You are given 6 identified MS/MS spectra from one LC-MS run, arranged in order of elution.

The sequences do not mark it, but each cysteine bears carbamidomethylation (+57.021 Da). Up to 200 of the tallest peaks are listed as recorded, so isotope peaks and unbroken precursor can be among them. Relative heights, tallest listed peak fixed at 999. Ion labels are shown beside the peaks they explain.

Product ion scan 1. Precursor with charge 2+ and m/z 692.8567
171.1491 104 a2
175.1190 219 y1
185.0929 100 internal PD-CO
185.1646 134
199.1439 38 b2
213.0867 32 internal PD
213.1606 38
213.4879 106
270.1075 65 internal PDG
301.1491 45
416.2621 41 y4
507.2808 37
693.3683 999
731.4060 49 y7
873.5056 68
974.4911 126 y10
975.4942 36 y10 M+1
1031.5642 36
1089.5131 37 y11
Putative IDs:
- VVPDGADSVEAAVR, probability 90%
PTMs: none | Precursor error: -0.4 ppm | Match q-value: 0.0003 | Stretches of unproven order: G5-D7, S8-E10, A11-V13

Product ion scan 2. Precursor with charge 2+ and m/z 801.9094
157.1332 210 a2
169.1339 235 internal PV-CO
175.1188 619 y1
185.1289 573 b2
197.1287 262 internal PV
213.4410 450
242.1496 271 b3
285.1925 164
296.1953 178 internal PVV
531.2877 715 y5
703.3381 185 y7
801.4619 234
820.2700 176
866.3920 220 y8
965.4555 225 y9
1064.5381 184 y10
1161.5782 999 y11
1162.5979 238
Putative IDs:
- ALGAEPVVYGDGLADR, probability 99%
PTMs: none | Precursor error: -0.4 ppm | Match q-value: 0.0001 | Stretches of unproven order: A1-L2, A4-E5, G10-D11, G12-D15

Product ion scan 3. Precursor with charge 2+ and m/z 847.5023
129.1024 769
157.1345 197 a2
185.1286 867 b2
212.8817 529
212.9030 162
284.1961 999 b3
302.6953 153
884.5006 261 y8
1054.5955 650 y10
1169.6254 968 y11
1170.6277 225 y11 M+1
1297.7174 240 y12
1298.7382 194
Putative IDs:
- IAVLKDGLLQQVGSPR, probability 90%
PTMs: none | Precursor error: +0.8 ppm | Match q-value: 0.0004 | Stretches of unproven order: I1-A2, G7-L8, L9-R16

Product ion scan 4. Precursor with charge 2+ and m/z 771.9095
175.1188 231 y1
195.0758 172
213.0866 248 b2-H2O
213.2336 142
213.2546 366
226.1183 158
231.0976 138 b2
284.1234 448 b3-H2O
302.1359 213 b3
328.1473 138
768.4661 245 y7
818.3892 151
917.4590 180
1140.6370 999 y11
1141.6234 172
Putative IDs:
- [Acetyl]-STATPTSSPIVNGIR, probability 90%
PTMs: acetylation on the N-terminus | Precursor error: -0.3 ppm | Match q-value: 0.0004 | Stretches of unproven order: S1-T2, P5-S8, P9-I14

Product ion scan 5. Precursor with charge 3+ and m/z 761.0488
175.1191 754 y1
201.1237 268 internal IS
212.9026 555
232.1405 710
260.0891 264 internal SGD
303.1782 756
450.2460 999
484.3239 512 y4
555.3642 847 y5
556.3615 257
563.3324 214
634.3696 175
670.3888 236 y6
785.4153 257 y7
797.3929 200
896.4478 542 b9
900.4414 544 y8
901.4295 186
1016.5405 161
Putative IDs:
- TTGTDHLAVISGDLDDDAPLVR, probability 90%
PTMs: none | Precursor error: +0.5 ppm | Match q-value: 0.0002 | Stretches of unproven order: T1-V9, I10-L14, P19-V21

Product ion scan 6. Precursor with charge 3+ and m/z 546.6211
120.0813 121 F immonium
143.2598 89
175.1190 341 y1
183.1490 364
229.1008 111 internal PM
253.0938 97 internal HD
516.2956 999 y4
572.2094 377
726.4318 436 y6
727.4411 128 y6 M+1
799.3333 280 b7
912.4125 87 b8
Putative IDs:
- NLHDGFDLPLPMIR, probability 90%
PTMs: none | Precursor error: +1.2 ppm | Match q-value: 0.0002 | Stretches of unproven order: N1-D7, P9-L10, P11-I13

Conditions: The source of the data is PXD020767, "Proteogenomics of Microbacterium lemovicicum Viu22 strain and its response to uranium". The sample was obtained from Microbacterium sp. LEw-1055. The sample: strain: Viu22. Digestion: trypsin. Data were collected on Q Exactive HF.